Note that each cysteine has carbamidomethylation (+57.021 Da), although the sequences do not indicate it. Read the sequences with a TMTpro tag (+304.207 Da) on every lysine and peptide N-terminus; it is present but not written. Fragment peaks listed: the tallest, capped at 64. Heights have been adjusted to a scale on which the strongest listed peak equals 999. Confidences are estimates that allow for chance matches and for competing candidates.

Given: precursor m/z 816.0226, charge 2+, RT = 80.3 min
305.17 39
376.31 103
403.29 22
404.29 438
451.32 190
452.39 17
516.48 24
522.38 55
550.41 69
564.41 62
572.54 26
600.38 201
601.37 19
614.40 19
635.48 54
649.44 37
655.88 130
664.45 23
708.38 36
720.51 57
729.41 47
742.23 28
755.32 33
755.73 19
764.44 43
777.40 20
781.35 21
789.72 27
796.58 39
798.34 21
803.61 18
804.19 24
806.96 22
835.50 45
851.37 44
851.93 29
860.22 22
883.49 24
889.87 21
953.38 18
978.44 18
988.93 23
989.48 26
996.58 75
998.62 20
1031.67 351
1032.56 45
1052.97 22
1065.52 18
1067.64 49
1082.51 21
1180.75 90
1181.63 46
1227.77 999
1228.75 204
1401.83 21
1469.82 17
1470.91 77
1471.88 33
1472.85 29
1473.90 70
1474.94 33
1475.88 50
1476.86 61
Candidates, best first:
#1 VPVPVAEAIK, probability 0.99
Modifications: only the fixed ones; Formula: C64[13C]14H133N13[15N]4O19; Monoisotopic mass: 1630.0315 Da; Precursor mass error: -0.5 ppm; Backbone bonds with an ion: 7 of 9; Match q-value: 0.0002; Source protein: GDP-mannose 6-dehydrogenase (KY5_0166c, A0A291Q116); Position in protein: 204-213; Species: Streptomyces formicae; Order taken from the database: P2-V3, P4-V5
Interpreted peaks: 1227.77 y(9); 404.29 b(1); 1031.67 y(7); 1228.75 y(9) iso1; 600.38 b(3); 451.32 y(1); 376.31 a(1); 1180.75 b(9); 996.58 b(7); 564.41 y(2); 635.48 y(3); 1067.64 b(8); 1181.63 b(9) iso1; 835.50 y(5); 1032.56 y(7) iso1; 764.44 y(4); 796.58 b(5); 572.54 a(3); 516.48 y(7)(2+); 601.37 b(3) iso1; 452.39 y(1) iso1

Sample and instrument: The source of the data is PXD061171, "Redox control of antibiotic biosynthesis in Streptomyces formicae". The specimen is from Streptomyces formicae. Recorded for this sample: material: whole-cell biomass; medium: SFM agar; time: 5 days growth. enzyme=trypsin. Mass spectrometer: Orbitrap Eclipse. Fragmentation method: CID. Fragment tolerance: 0.5 m/z.